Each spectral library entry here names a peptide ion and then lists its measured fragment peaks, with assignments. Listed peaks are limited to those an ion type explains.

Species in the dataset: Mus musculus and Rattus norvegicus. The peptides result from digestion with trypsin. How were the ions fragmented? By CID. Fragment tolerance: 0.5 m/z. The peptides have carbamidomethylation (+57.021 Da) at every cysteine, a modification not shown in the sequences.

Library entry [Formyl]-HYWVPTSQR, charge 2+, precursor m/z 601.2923
301.10 : 9 [a2+] | 311.10 : 34 [b2-H2O+] | 329.12 : 46 [b2+] | 487.07 : 23 [a3+] | 491.27 : 8 [y4+] | 497.23 : 27 [b3-H2O+] | 515.19 : 77 [b3+] | 518.98 : 14 [y8++]
614.24 : 46 [b4+] | 687.42 : 75 [y6+] | 873.47 : 100 [y7+] | 1036.57 : 17 [y8+]
Confidence: very likely, 85%